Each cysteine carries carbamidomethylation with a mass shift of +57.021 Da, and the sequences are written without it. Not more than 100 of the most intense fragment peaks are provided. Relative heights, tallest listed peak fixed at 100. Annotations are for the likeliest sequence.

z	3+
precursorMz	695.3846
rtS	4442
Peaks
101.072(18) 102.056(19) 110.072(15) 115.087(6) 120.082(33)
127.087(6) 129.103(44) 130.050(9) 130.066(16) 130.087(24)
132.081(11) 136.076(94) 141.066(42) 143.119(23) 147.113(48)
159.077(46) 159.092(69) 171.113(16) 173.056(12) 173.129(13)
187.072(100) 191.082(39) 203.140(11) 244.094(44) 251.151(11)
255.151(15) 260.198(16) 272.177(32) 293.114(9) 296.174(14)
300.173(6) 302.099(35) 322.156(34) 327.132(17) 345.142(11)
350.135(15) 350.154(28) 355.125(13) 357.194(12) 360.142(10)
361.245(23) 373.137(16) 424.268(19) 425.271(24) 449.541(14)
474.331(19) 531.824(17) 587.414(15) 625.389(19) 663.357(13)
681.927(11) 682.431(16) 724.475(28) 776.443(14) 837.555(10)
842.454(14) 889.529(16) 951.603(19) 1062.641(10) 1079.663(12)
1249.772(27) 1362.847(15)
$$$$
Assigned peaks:
ion	m/z
y1 +K	147.113
y2 +L	260.198
y3 +T	361.245
y4 +L	474.331
y5 +L	587.414
y6 +H	724.475
y7 +L	837.555
y8 +N	951.603
y9 +Q	1079.663
y11 +GL	1249.772
y11++	625.389
y12 +L	1362.847
y12++	681.927
b2 +AD	187.072
b3 +G	244.094
b4 +E	373.137
y1-H2O	129.103
y1-NH3	130.087
y9-NH3	1062.641
y9-NH3++	531.824
b4-H2O	355.125
a2	159.077
a4	345.142
internal LG-CO	143.119
internal LG	171.113
internal DG	173.056
internal LH	251.151
internal WL-CO	272.177
internal EY	293.114
internal WL	300.173
internal DGE	302.099
internal YW-CO	322.156
internal GEY	350.135
internal YW	350.154
internal WLG	357.194
imm Q	101.072
imm E	102.056
imm H	110.072
imm Y	136.076
imm W	159.092
y12++ M+1	682.431
Peptide candidates:
- ADGEYWLGLQNLHLLTLK: almost certain
Share of listed intensity explained: 75%
Bonds covered: 14 of 17
Protein: Microfibril-associated glycoprotein 4 (MFAP4, A0A3Q2HNH0)
Taxon: Equus caballus
Stretches of unproven order: A1-D2, Y5-W6, G8-L9

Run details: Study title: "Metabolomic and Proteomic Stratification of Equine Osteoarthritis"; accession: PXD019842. Organism: Equus caballus. The sample: material: synovial fluid; extract: ProteoMiner depleted. Peptides were produced with trypsin as the protease. The instrument in this experiment was Q Exactive.